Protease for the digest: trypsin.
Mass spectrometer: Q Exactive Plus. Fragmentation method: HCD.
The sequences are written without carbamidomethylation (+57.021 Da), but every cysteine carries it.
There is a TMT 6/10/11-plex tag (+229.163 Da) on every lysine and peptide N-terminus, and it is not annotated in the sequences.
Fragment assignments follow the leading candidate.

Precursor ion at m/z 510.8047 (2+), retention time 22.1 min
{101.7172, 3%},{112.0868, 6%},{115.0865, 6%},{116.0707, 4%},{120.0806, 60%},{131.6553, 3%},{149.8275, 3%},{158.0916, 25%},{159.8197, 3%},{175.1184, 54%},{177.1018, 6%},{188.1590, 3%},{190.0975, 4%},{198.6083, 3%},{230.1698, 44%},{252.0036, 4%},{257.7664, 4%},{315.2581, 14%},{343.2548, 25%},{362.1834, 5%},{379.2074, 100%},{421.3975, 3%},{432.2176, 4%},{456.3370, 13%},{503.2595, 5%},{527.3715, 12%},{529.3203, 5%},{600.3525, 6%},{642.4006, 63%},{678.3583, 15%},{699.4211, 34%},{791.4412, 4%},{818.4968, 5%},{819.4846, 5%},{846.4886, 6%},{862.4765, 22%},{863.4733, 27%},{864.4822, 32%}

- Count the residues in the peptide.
  Residue count: 7.

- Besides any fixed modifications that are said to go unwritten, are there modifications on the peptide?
  No reportable modification.

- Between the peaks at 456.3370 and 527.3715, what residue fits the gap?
  The step is 71.0345; alanine (A) has residue mass 71.0371 and matches it.

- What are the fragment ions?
  175.1184 [y1] | 379.2074 [y3] | 678.3583 [y6] | 343.2548 [b1] | 456.3370 [b2] | 527.3715 [b3] | 642.4006 [b4] | 699.4211 [b5] | 846.4886 [b6] | 158.0916 [y1-NH3] | 362.1834 [y3-NH3] | 315.2581 [a1] | 818.4968 [a6] | 112.0868 [R-NH3 immonium] | 120.0806 [F immonium] | 230.1698 [cleaved tag]

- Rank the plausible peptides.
  LLADGFR (confidence 0.99)